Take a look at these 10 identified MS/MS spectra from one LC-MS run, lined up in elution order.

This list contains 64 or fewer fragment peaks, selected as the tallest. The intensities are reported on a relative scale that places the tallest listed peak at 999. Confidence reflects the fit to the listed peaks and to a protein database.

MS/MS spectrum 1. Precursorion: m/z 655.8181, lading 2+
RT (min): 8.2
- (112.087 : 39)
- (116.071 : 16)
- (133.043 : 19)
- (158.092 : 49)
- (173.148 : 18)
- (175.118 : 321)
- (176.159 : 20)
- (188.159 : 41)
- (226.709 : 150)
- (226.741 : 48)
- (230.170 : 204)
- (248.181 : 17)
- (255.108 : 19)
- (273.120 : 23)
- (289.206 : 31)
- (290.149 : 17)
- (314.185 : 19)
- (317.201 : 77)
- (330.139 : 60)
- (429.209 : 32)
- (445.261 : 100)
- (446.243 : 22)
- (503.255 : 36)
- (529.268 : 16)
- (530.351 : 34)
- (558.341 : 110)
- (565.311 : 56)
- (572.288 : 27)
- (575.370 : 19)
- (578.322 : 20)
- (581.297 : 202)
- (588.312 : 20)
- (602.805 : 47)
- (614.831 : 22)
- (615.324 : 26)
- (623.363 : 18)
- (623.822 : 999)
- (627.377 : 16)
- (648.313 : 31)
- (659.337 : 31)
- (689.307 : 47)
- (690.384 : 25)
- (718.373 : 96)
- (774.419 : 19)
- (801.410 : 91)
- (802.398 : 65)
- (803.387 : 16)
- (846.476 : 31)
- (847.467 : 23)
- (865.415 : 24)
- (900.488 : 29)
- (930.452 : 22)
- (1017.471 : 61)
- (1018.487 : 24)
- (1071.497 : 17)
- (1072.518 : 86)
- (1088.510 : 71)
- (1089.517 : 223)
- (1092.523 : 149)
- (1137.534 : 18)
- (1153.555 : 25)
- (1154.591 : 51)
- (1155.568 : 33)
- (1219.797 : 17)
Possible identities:
- (+229.16)-SQIC(+57.02)M(+15.99)VGDR - very strong
Precursor error: -8.0 ppm | Cleavages seen: 7 of 8
Fragment matches: [(175.118, "y1"), (290.149, "y2"), (446.243, "y4"), (317.201, "b1"), (445.261, "b2"), (558.341, "b3"), (718.373, "b4"), (865.415, "b5"), (158.092, "y1-NH3"), (273.120, "y2-NH3"), (330.139, "y3-NH3"), (429.209, "y4-NH3"), (529.268, "y5-CH4SO"), (689.307, "y6-CH4SO"), (802.398, "y7-CH4SO"), (930.452, "y8-CH4SO"), (801.410, "b5-CH4SO"), (900.488, "b6-CH4SO"), (1072.518, "b8-CH4SO"), (289.206, "a1"), (530.351, "a3"), (690.384, "a4"), (623.822, "parent-CH4SO++"), (112.087, "imm. R-NH3"), (133.043, "imm. C(cam)"), (230.170, "cleaved tag")]

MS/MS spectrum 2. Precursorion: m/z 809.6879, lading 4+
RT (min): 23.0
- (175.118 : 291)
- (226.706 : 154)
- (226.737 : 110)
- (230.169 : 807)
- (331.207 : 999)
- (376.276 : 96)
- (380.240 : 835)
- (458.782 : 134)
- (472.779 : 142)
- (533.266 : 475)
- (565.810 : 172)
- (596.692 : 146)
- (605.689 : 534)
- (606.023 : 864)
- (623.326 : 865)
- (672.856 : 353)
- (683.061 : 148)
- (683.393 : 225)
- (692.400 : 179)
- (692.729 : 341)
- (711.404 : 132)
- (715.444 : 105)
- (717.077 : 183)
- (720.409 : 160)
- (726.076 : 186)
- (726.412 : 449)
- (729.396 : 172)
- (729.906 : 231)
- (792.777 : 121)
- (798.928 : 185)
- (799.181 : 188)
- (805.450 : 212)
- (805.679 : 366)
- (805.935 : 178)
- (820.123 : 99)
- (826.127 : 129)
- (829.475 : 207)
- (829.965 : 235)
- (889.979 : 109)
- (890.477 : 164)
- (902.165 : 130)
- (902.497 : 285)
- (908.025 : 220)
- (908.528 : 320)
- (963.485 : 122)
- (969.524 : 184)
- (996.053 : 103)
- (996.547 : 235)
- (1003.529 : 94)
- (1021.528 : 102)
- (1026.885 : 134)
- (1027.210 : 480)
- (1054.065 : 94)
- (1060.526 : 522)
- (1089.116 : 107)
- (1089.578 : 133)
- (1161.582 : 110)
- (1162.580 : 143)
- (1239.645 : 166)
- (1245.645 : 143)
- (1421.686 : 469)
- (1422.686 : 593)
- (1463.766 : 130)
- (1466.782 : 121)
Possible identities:
- (+229.16)-GK(+229.16)DGQGEDVIK(+229.16)PYTPTTLDSDVGR - very strong
Precursor error: -3.6 ppm | Cleavages seen: 13 of 23
Fragment matches: [(175.118, "y1"), (331.207, "y3"), (533.266, "y5"), (963.485, "y9"), (1060.526, "y10"), (1161.582, "y11"), (1421.686, "y13"), (889.979, "y14++"), (996.053, "y16++"), (380.240, "b3++"), (472.779, "b5++"), (565.810, "b7++"), (1245.645, "b8"), (623.326, "b8++"), (672.856, "b9++"), (729.396, "b10++"), (908.025, "b11++"), (605.689, "b11+++"), (692.400, "b13+++"), (726.076, "b14+++"), (1466.782, "y23-NH3++"), (720.409, "b10-H2O++"), (230.169, "cleaved tag"), (606.023, "b11+++ isotope"), (692.729, "b13+++ isotope"), (726.412, "b14+++ isotope"), (729.906, "b10++ isotope"), (890.477, "y14++ isotope"), (908.528, "b11++ isotope"), (996.547, "y16++ isotope"), (1162.580, "y11 isotope"), (1422.686, "y13 isotope")]

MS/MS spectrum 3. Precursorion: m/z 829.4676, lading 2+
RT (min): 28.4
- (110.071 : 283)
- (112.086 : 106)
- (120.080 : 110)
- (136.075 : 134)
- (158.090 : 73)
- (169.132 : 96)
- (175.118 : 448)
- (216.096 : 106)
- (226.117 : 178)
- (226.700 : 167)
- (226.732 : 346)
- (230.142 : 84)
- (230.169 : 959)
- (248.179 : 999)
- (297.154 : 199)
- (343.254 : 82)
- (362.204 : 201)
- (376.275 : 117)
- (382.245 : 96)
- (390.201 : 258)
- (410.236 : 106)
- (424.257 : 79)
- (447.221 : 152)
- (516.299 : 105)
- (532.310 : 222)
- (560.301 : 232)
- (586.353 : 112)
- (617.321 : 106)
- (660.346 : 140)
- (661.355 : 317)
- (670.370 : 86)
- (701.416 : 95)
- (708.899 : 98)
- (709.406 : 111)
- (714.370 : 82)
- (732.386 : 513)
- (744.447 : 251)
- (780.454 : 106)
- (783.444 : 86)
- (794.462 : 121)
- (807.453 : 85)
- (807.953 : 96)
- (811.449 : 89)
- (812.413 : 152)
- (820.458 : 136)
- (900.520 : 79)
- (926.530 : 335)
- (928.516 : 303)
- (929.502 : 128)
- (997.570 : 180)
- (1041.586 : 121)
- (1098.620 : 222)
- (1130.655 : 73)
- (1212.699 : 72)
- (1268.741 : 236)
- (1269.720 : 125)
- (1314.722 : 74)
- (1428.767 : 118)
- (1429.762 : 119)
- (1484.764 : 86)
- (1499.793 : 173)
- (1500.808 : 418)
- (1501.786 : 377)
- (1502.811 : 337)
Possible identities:
- (+229.16)-C(+57.02)GLTAPVLNTGIGR - strong
Precursor error: +1.3 ppm | Cleavages seen: 8 of 13
Fragment matches: [(175.118, "y1"), (617.321, "y6"), (926.530, "y9"), (997.570, "y10"), (1098.620, "y11"), (1268.741, "y13"), (390.201, "b1"), (447.221, "b2"), (560.301, "b3"), (661.355, "b4"), (732.386, "b5"), (928.516, "b7"), (1041.586, "b8"), (158.090, "y1-NH3"), (714.370, "b5-H2O"), (362.204, "a1"), (532.310, "a3"), (900.520, "a7"), (820.458, "parent-H2O++"), (424.257, "internal PVLN"), (112.086, "imm. R-NH3"), (230.169, "cleaved tag")]

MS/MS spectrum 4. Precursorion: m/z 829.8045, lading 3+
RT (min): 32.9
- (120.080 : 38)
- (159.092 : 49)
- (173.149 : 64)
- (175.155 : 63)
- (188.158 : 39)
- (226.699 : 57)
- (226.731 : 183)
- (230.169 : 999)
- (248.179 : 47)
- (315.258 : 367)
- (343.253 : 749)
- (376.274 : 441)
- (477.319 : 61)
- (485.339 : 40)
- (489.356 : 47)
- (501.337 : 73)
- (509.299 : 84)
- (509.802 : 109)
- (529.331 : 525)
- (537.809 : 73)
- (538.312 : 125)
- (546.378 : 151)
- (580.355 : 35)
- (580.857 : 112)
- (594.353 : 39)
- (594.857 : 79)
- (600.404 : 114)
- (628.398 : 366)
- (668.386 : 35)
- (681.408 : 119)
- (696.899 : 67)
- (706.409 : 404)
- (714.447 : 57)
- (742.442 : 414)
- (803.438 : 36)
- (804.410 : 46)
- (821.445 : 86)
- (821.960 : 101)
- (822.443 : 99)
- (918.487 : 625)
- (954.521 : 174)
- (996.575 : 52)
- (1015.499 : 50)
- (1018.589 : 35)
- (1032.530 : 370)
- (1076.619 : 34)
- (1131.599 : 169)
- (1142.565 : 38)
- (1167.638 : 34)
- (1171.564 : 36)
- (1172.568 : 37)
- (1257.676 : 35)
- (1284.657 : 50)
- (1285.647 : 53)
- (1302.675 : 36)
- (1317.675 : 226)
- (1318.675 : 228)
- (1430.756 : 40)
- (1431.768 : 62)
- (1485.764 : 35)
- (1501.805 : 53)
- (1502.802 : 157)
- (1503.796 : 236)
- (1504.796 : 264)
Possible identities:
- (+229.16)-SK(+229.16)VEDGIFGTSGGIGFTK(+229.16) - strong
Precursor error: -2.9 ppm | Cleavages seen: 6 of 17
Fragment matches: [(376.274, "y1"), (477.319, "y2"), (681.408, "y4"), (509.299, "b5++"), (537.809, "b6++"), (594.353, "b7++"), (120.080, "imm. F"), (230.169, "cleaved tag")]

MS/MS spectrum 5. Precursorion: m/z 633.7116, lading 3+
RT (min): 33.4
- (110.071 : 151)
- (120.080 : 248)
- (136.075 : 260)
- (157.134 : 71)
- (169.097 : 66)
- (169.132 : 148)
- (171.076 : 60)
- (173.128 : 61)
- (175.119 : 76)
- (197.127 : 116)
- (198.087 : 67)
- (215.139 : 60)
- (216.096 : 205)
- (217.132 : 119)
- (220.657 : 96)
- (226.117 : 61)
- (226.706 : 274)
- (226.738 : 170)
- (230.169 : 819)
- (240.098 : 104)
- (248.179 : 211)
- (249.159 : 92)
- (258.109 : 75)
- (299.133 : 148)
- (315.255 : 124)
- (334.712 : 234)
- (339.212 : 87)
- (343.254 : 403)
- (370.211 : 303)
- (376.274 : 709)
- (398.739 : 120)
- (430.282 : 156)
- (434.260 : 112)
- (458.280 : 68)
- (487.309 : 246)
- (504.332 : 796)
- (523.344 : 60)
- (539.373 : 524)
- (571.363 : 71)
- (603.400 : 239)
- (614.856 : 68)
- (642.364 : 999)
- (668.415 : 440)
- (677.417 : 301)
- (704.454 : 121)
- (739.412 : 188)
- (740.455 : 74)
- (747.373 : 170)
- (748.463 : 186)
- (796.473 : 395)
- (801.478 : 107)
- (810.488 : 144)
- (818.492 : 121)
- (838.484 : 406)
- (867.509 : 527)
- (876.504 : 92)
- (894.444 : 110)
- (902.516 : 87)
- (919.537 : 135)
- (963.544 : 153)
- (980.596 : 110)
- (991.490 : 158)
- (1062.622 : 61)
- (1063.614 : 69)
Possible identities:
- (+229.16)-LPVEQAITNTVQK(+229.16) - very strong
Precursor error: -5.9 ppm | Cleavages seen: 11 of 12
Fragment matches: [(376.274, "y1"), (504.332, "y2"), (603.400, "y3"), (704.454, "y4"), (818.492, "y5"), (919.537, "y6"), (343.254, "b1"), (539.373, "b3"), (668.415, "b4"), (796.473, "b5"), (867.509, "b6"), (980.596, "b7"), (487.309, "y2-NH3"), (902.516, "y6-NH3"), (315.255, "a1"), (169.132, "internal PV-CO"), (197.127, "internal PV"), (198.087, "internal TN-H2O"), (215.139, "internal IT"), (216.096, "internal TN"), (240.098, "internal EQ-H2O"), (258.109, "internal EQ"), (230.169, "cleaved tag")]

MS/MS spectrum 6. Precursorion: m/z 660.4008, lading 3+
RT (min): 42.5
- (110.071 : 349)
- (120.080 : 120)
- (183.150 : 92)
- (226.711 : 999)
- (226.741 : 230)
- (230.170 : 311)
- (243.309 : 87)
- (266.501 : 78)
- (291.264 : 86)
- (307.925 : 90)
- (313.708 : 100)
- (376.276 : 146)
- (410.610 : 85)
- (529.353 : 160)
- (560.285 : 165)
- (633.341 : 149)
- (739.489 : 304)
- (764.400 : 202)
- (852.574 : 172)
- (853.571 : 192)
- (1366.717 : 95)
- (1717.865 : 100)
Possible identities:
- (+229.16)-VSLPLLILHGDTDK(+229.16) - strong
Precursor error: -3.2 ppm | Cleavages seen: 5 of 13
Fragment matches: [(376.276, "y1"), (764.400, "y5"), (529.353, "b3"), (739.489, "b5"), (852.574, "b6"), (110.071, "imm. H"), (230.170, "cleaved tag")]

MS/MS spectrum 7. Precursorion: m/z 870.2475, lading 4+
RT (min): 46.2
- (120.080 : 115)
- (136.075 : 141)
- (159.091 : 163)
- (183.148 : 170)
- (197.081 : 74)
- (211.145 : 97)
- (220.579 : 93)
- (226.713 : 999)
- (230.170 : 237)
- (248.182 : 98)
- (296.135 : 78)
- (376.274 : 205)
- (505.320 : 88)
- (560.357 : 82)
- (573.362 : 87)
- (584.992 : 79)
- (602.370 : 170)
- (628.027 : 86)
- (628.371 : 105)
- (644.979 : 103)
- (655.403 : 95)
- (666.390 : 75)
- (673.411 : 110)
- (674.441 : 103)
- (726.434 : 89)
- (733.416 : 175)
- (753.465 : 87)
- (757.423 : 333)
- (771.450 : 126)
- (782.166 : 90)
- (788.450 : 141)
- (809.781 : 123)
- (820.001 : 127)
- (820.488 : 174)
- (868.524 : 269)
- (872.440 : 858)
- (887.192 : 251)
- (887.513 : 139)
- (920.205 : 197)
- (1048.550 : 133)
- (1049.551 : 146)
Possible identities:
- (+229.16)-AALTSLDM(+15.99)PLQGVSLPPPLADK(+229.16)VEPSK(+229.16) - strong
Precursor error: -4.7 ppm | Cleavages seen: 10 of 26
Fragment matches: [(376.274, "y1"), (560.357, "y3"), (788.450, "y5"), (573.362, "y6++"), (666.390, "y8++"), (771.450, "y10++"), (820.001, "y11++"), (868.524, "y12++"), (673.411, "b5"), (1048.550, "b8"), (655.403, "b5-H2O"), (230.170, "cleaved tag"), (820.488, "y11++ isotope"), (1049.551, "b8 isotope")]

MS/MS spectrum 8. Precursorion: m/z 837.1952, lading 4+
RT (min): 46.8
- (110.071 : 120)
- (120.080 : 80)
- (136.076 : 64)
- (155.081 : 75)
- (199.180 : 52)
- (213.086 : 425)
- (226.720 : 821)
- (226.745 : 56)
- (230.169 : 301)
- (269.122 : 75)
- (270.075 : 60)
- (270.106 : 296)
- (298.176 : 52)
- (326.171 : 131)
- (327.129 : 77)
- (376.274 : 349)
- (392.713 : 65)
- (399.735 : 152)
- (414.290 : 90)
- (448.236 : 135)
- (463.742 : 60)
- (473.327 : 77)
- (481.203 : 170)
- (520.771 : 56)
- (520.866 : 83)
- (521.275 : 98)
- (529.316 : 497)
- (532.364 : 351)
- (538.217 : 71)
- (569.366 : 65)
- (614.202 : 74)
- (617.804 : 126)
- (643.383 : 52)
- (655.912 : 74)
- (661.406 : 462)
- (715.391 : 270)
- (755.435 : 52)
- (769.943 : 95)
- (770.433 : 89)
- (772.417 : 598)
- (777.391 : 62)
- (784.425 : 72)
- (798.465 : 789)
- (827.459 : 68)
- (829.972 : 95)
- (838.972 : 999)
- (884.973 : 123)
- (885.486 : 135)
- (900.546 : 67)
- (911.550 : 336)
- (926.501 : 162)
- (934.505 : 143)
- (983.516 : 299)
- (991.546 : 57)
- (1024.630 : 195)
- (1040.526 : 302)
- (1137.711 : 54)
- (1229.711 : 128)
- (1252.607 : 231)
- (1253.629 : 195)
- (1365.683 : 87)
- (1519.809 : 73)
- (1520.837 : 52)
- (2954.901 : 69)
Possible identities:
- (+229.16)-ALDWGPGGGPDLIVDDGGDATLLIHEGVK(+229.16) - very strong
Precursor error: -4.2 ppm | Cleavages seen: 20 of 28
Fragment matches: [(376.274, "y1"), (532.364, "y3"), (661.406, "y4"), (798.465, "y5"), (399.735, "y5++"), (911.550, "y6"), (1024.630, "y7"), (1137.711, "y8"), (569.366, "y8++"), (769.943, "y13++"), (827.459, "y14++"), (884.973, "y15++"), (934.505, "y16++"), (414.290, "b2"), (529.316, "b3"), (715.391, "b4"), (772.417, "b5"), (926.501, "b7"), (983.516, "b8"), (1040.526, "b9"), (1252.607, "b11"), (1365.683, "b12"), (643.383, "y4-H2O"), (1520.837, "y13-H2O"), (155.081, "internal GP"), (213.086, "internal PD"), (269.122, "internal GPGG"), (270.106, "internal GPD"), (326.171, "internal PDL"), (327.129, "internal GGPD"), (481.203, "internal PGGGPD"), (110.071, "imm. H"), (230.169, "cleaved tag"), (770.433, "y13++ isotope"), (885.486, "y15++ isotope"), (1253.629, "b11 isotope")]

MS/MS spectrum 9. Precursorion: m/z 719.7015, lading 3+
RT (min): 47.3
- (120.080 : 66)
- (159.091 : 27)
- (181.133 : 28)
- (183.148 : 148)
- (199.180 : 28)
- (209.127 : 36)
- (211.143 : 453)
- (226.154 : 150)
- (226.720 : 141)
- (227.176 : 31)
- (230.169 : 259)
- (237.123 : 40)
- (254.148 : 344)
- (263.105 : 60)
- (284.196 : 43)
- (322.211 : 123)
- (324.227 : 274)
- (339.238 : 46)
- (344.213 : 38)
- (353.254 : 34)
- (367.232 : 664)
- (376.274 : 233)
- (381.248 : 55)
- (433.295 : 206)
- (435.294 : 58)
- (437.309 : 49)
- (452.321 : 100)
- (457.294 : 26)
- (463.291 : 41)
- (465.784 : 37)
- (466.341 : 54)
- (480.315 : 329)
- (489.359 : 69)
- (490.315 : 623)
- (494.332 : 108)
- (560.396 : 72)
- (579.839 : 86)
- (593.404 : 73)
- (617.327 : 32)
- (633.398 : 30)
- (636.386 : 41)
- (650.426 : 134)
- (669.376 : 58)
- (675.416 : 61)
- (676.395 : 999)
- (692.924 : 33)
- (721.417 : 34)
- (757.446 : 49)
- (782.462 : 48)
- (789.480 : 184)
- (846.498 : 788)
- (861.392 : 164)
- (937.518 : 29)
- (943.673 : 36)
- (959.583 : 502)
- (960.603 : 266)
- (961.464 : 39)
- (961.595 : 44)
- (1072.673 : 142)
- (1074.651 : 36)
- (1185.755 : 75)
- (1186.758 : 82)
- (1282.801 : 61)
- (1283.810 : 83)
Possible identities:
- (+229.16)-NIC(+57.02)EDVLM(+15.99)DFDALK(+229.16) - strong
Precursor error: -3.4 ppm | Cleavages seen: 9 of 13
Fragment matches: [(376.274, "y1"), (489.359, "y2"), (560.396, "y3"), (675.416, "y4"), (937.518, "y6"), (344.213, "b1"), (457.294, "b2"), (617.327, "b3"), (861.392, "b5"), (120.080, "imm. F"), (230.169, "cleaved tag")]

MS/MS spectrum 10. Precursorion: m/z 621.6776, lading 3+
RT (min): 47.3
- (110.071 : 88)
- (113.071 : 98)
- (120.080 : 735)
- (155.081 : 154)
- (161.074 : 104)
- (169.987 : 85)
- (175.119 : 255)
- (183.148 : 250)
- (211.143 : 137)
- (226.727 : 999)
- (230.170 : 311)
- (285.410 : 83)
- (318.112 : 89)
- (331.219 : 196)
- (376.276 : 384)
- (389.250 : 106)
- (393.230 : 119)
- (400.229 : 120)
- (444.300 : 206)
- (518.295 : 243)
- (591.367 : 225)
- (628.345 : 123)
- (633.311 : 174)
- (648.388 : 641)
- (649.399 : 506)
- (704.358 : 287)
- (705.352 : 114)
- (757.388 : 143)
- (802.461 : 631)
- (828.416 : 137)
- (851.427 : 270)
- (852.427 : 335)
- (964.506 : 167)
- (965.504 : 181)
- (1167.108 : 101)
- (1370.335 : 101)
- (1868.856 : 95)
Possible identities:
- (+229.16)-TLFGPGPLFADELTR - very strong
Precursor error: -1.7 ppm | Cleavages seen: 12 of 14
Fragment matches: [(175.119, "y1"), (389.250, "y3"), (518.295, "y4"), (633.311, "y5"), (704.358, "y6"), (851.427, "y7"), (964.506, "y8"), (331.219, "b1"), (444.300, "b2"), (591.367, "b3"), (648.388, "b4"), (802.461, "b6"), (155.081, "internal GP"), (183.148, "internal PL-CO"), (211.143, "internal PL"), (120.080, "imm. F"), (230.170, "cleaved tag"), (649.399, "b4 isotope"), (705.352, "y6 isotope"), (965.504, "y8 isotope")]

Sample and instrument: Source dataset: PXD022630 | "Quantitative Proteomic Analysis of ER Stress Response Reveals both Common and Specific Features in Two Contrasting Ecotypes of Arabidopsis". The sample material stems from Arabidopsis thaliana. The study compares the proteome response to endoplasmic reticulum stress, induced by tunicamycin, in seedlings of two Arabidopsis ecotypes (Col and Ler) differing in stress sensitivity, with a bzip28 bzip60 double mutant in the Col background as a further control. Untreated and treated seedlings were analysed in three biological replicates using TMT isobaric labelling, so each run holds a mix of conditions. Experimental condition: material: whole seedlings. Enzyme used for proteolysis: trypsin. Acquisition: HCD on Q Exactive.